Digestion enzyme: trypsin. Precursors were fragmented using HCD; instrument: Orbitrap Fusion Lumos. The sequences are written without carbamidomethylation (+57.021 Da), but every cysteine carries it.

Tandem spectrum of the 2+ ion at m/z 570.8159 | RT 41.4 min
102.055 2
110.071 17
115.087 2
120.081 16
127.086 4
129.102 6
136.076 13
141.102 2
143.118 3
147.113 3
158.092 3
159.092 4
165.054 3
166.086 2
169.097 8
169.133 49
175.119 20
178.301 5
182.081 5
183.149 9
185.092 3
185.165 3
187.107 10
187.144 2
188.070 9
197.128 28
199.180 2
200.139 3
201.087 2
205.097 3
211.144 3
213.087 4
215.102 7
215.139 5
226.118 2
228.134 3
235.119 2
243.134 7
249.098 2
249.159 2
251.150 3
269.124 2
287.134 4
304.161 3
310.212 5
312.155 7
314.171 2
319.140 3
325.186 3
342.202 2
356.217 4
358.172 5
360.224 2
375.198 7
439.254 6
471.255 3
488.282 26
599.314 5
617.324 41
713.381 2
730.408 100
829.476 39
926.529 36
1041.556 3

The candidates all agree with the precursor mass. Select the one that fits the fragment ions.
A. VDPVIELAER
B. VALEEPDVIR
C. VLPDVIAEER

Answer: A, VDPVIELAER. Matched b and y ions per candidate: 11 for A, 2 for B and 5 for C.

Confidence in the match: almost certain, 99%
Peak identities: immonium E (102.055); y1-NH3 (158.092); internal-PV-CO (169.133); y1 (175.119); internal-DP-CO (185.092); a2 (187.107); internal-PV (197.128); internal-AE (201.087); internal-DP (213.087); b2 (215.102); internal-IE-CO (215.139); internal-IE (243.134); y2-NH3 (287.134); y2 (304.161); internal-PVI (310.212); b3 (312.155); internal-ELA (314.171); internal-VIE (342.202); internal-IEL (356.217); y3-NH3 (358.172); y3 (375.198); internal-PVIE (439.254); y4-NH3 (471.255); y4 (488.282); y5-H2O (599.314); y5 (617.324); y6-NH3 (713.381); y6 (730.408); y7 (829.476); y8 (926.529); y9 (1041.556)